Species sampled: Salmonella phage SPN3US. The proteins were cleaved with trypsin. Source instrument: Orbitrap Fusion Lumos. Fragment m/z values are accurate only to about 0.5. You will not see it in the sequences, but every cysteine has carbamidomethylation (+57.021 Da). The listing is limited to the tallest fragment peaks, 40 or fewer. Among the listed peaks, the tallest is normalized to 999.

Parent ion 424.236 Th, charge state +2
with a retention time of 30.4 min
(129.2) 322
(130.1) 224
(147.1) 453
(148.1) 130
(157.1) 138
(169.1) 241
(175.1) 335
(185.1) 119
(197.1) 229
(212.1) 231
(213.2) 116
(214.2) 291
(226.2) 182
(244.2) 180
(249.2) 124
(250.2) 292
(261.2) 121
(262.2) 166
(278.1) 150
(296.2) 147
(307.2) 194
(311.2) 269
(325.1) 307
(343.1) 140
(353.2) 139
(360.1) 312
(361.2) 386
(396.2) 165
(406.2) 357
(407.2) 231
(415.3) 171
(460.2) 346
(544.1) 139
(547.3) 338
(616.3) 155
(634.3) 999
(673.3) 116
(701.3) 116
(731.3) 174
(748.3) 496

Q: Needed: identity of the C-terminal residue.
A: The residue is arginine (R).

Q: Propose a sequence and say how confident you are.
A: VNSSVVSR, probability 0.99

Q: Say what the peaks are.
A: 157.1 [y1-H2O] | 175.1 [y1] | 197.1 [b2-NH3] | 214.2 [b2] | 262.2 [y2] | 343.1 [y3-H2O] | 361.2 [y3] | 415.3 [precursor-H2O++] | 460.2 [y4] | 547.3 [y5] | 616.3 [y6-H2O] | 634.3 [y6] | 673.3 [b7] | 731.3 [y7-NH3] | 748.3 [y7]

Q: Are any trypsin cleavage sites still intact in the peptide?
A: The peptide contains none.

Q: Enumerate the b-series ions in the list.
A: b2 and b7.

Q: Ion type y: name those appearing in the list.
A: y1, y2, y3, y4, y5, y6 and y7.

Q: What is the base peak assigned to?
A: m/z 634.3: y6, the last 6 residues (SSVVSR), charge 1+.